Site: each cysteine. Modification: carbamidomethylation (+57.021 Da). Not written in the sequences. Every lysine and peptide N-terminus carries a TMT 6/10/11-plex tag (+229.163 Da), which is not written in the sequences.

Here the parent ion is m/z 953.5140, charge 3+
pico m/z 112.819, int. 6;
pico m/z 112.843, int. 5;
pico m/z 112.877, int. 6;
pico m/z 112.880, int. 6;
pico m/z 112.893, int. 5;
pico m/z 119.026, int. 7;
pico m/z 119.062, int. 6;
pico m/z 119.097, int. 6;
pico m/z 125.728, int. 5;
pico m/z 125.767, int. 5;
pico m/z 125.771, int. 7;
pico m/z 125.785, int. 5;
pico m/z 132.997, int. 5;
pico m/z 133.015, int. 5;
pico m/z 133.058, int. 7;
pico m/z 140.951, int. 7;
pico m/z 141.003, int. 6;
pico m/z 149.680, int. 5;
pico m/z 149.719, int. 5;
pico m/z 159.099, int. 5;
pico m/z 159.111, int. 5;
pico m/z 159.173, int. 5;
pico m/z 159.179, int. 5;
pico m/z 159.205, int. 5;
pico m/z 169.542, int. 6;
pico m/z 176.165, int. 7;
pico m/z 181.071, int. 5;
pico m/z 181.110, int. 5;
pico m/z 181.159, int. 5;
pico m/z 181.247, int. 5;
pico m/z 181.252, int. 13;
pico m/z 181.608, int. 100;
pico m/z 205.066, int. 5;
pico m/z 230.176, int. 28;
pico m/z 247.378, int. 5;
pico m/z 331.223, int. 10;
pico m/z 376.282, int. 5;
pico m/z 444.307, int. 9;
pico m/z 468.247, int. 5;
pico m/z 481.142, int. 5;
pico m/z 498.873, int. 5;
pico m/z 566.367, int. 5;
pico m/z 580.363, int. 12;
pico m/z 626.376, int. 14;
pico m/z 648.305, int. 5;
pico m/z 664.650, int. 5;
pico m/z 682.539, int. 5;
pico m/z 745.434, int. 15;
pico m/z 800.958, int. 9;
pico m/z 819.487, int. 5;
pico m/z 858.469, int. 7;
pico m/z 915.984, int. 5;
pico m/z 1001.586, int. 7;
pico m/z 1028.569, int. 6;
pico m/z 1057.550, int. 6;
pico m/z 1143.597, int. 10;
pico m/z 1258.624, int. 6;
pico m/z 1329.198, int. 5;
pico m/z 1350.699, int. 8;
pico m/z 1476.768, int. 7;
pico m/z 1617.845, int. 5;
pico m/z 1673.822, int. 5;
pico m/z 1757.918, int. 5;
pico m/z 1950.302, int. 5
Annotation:
m/z 376.28: y1 +K
m/z 626.38: y3 +SY
m/z 1028.57: y7
m/z 1143.60: y8 +D
m/z 1258.62: y9 +N(deam)
m/z 1057.55: y15 2+
m/z 331.22: b1 +T
m/z 444.31: b2 +I
m/z 745.43: b5 +VSD
m/z 580.36: b7 2+ +GK
m/z 800.96: b11 2+
m/z 858.47: b12 2+ +N(deam)
m/z 915.98: b13 2+ +D
ID: TIVSDGKPQTDN(deam)DTGMISYK
Confidence in the match: 90%
PTMs: deamidation on N12
Molecular formula: C115[13C]12H207N26[15N]3O42S
Theoretical neutral mass: 2857.4988 Da
Precursor error: +7.5 ppm
Bonds covered: 9 of 19
Source protein: Uncharacterized lipoprotein YgdI (ygdI, P65292)
Precursor neutral mass: 2857.520 Da

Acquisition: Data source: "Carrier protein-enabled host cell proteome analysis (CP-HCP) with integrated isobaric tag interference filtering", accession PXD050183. Sample from Escherichia coli. Conditions of this sample: strain: DH5-alpha; material: cell lysate digest; medium: LB broth. Peptides were generated by digestion with trypsin. Mass spectrometer Orbitrap Fusion, fragmentation HCD.